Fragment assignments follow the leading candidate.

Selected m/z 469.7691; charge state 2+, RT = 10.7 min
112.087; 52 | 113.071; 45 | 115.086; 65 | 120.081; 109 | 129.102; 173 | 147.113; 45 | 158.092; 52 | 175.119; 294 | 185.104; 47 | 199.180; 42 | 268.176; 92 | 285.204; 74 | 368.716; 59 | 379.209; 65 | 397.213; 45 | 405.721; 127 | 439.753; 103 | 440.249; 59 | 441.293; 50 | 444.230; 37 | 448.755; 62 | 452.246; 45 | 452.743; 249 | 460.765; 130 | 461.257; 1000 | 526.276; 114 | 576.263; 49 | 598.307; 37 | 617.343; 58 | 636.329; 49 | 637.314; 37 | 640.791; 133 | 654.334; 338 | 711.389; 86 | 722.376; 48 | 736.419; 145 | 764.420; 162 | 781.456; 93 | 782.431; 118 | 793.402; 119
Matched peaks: y1 (175.119) | y3 (379.209) | y4 (526.276) | y5 (654.334) | y6++ (405.721) | b2 (285.204) | b6 (764.420) | y1-NH3 (158.092) | y5-NH3 (637.314) | y6-NH3 (793.402) | b2-NH3 (268.176) | a6 (736.419) | prec-H2O++ (460.765) | prec-NH3++ (461.257) | imm R-NH3 (112.087) | imm F (120.081)
ID: KRQFGFR
Probability correct: 0.99
Molecular formula: C43H67N15O9
Matched intensity: 62%
Cleavages seen: 5 of 6
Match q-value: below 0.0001
Protein's organism: Akkermansia muciniphila
Stretches of unproven order: G5-F6

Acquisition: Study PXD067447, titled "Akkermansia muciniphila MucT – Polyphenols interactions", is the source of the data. Organism: Akkermansia muciniphila ATCC BAA-835. Sample details: strain: MucT (ATCC BAA-835); material: cells; medium: basal medium; treatment: vehicle control; time: 21 h. The enzyme used for digestion was trypsin. Instrument: Orbitrap Exploris 480, HCD.